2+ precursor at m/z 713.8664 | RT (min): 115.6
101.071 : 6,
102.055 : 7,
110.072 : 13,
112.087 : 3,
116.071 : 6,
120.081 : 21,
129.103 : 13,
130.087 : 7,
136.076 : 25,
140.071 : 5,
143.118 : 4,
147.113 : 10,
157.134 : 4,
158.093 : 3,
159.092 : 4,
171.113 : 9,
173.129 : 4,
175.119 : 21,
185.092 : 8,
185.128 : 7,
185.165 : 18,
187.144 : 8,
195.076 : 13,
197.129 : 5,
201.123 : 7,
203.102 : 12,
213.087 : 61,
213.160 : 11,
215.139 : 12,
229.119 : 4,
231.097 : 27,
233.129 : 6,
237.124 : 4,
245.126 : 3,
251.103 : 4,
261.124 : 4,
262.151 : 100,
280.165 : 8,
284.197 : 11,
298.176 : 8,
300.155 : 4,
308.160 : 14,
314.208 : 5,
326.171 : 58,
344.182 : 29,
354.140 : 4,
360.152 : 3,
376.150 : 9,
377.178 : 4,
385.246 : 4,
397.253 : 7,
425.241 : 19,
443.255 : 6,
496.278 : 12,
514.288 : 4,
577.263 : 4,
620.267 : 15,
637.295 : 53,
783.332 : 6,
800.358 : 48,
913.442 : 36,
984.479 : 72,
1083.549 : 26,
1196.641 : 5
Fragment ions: 175.119: y1 +R, 262.151: y2 +S, 377.178: y3 +D, 637.295: y5 +PY, 800.358: y6 +Y, 913.442: y7 +L, 984.479: y8 +A, 1083.549: y9 +V, 1196.641: y10 +L, 231.097: b2 +ET, 344.182: b3 +L, 443.255: b4 +V, 514.288: b5 +A, 158.093: y1-17, 245.126: y2-17, 360.152: y3-17, 620.267: y5-17, 783.332: y6-17, 213.087: b2-18, 326.171: b3-18, 425.241: b4-18, 496.278: b5-18, 102.055: a1, 203.102: a2, 143.118: internal VA-28, 157.134: internal AL-28, 171.113: internal VA, 185.128: internal AL, 185.165: internal LV-28, 187.144: internal TL-28, 197.129: internal TL-18, 213.160: internal LV, 215.139: internal TL, 233.129: internal YP-28, 261.124: internal YP, 284.197: internal LVA, 314.208: internal TLV, 376.150: internal PYD, 385.246: internal TLVA, 112.087: R-17 immonium, 136.076: Y immonium
Top hit: ETLVALYPYDSR, probability 99%
Theoretical neutral mass: 1425.7140 Da | Share of listed intensity explained: 81% | Cleavages seen: 9 of 11 | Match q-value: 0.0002 | Residues the ladder does not order: E1-T2, P8-Y9

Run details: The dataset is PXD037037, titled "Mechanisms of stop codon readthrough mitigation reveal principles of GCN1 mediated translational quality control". Species in the dataset: Caenorhabditis elegans and Homo sapiens. The study examines how metazoan cells clear proteins made by stop codon readthrough into the 3′UTR, involving the BAG6 chaperone complex and the ribosome collision sensor GCN1. Proteomics covers affinity pull-downs (GFP-Trap interactome and mRNA pull-down of a YFP reporter) from C. elegans and samples from human HEK293 cells. The proteins underwent trypsin digestion. Spectra were recorded on Q Exactive HF using HCD fragmentation.